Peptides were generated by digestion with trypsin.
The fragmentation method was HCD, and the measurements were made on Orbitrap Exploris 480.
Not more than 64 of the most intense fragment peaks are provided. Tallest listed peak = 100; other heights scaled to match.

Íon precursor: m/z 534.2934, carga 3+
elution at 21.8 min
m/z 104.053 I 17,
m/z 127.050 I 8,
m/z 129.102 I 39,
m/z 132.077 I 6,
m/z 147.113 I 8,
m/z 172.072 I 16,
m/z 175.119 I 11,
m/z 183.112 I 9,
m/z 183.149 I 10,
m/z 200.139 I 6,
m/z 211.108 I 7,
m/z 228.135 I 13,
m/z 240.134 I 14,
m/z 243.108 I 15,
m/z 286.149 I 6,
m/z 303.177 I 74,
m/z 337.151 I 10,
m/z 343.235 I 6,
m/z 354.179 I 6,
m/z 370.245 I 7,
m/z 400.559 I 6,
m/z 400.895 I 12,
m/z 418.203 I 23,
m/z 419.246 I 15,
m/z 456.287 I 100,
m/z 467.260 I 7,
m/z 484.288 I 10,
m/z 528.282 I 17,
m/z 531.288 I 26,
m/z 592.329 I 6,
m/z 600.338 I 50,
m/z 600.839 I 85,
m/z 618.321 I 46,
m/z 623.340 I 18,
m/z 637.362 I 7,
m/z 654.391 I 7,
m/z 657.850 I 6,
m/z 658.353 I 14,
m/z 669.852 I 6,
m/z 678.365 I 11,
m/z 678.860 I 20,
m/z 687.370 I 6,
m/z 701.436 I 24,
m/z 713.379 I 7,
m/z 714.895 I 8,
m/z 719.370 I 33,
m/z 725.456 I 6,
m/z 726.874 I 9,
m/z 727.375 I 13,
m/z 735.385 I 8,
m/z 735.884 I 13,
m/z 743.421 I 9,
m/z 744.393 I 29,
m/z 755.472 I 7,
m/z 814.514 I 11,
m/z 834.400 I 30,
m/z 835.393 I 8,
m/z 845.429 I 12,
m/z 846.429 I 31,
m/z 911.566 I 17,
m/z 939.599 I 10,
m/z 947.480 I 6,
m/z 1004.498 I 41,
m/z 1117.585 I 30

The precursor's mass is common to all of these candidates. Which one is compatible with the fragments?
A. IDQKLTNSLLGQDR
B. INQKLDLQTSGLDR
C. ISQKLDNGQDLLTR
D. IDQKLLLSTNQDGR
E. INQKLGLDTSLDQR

E fits best.

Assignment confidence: confident
Fragment annotation: y1 (175.12); a2 (200.14); b2-NH3 (211.11); b2 (228.14); int NQ (243.11); y2-NH3 (286.15); y2 (303.18); int QKL (370.25); y3 (418.20); b4-NH3 (467.26); b4 (484.29); prec-H2O^3 (528.28); y4 (531.29); y5 (618.32); y11^2 (623.34); b6-NH3 (637.36); b6 (654.39); y12-H2O^2 (678.37); y12-NH3^2 (678.86); y12^2 (687.37); y6 (719.37); y13-H2O^2 (735.39); y13-NH3^2 (735.88); y13^2 (744.39); y7 (834.40); y8 (947.48); y9 (1004.50); y10 (1117.59)